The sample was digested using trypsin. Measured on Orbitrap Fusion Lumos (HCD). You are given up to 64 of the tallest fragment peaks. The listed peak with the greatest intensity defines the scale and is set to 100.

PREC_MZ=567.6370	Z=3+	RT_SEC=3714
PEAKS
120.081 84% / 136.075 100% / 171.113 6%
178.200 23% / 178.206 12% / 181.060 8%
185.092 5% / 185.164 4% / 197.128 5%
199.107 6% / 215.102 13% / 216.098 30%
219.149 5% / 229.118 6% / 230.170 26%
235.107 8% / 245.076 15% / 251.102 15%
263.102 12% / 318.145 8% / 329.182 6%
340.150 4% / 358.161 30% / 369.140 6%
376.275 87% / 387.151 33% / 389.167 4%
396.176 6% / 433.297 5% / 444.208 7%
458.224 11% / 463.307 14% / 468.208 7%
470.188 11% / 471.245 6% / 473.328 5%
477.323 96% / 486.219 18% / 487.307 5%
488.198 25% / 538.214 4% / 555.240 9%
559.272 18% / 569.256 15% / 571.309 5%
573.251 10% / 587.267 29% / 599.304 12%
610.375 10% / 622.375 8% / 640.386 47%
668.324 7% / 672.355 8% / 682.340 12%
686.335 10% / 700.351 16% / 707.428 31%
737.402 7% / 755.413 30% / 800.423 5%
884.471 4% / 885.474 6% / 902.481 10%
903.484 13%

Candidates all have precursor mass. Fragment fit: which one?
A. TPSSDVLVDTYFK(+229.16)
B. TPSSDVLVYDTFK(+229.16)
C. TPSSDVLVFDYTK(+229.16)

Option: C; peptide: TPSSDVLVFDYTK(+229.16).

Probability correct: 0.99
Peak annotations: 120.081 (Imm-F); 136.075 (Imm-Y); 171.113 (a2+); 185.092 (internal PS); 199.107 (b2+); 215.102 (internal DV); 230.170 (tag ion); 235.107 (internal FD-CO); 263.102 (internal FD); 376.275 (y1+); 387.151 (internal PSSD); 389.167 (internal SSDV); 470.188 (b5-H2O+); 477.323 (y2+); 486.219 (internal PSSDV); 488.198 (b5+); 559.272 (a6+); 569.256 (b6-H2O+); 587.267 (b6+); 599.304 (internal PSSDVL); 622.375 (y3-H2O+); 640.386 (y3+); 672.355 (a7+); 682.340 (b7-H2O+); 700.351 (b7+); 737.402 (y4-H2O+); 755.413 (y4+); 800.423 (y12++); 884.471 (y5-H2O+); 902.481 (y5+)